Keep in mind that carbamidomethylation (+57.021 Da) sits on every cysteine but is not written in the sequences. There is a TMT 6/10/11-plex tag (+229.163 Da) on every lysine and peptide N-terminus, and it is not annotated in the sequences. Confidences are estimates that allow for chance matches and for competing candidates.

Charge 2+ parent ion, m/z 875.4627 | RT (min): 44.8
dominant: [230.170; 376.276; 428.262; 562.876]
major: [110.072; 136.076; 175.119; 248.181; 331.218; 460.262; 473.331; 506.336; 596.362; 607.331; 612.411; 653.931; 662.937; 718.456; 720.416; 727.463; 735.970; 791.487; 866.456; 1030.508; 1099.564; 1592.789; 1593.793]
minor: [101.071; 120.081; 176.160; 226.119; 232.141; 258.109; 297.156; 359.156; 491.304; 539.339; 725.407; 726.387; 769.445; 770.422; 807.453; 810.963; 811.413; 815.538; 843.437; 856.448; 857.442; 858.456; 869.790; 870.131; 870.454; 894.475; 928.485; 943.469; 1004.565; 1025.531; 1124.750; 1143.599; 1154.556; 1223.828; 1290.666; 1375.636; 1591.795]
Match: TEFISSMEGYK - confident, 99%
Modified residues: only the fixed ones
Molecular formula: C73[13C]8H126N14[15N]2O24S
Precursor mass error: +2.7 ppm
Matched intensity: 39%
Bonds covered: 10 of 10
From protein: Gamma-glutamyl hydrolase (Ggh, Q62867)
Residues: 224-234
Precursor neutral mass: 1748.911 Da
Fragment annotation:
230.170  cleaved tag
376.276  y1+
607.331  b3+
596.362  y3+
460.262  b2+
1030.508  y7+
720.416  b4+
866.456  precursor-H2O++
136.076  immonium Y
331.218  b1+
1154.556  b8+
943.469  y6+
856.448  y5+
1290.666  y9+
725.407  y4+
120.081  immonium F
539.339  y2+
807.453  b5+
894.475  b6+
1025.531  b7+
1143.599  y8+

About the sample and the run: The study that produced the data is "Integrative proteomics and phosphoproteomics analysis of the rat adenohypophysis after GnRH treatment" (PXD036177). The specimen is from Rattus norvegicus. Adenohypophysis lysed in 8 M urea, reduced, alkylated, trypsin digested, TMT labelled, high-pH reverse-phase fractionated, IMAC phosphopeptide enrichment; EASY-nLC 1200 nanoLC coupled to Q Exactive HF-X, DDA, MaxQuant. Sample conditions: material: adenohypophysis; multiplexed conditions: negative control and GnRH (gonadorelin) treated. Peptides were generated by digestion with trypsin. The technique used to fragment the peptides was HCD.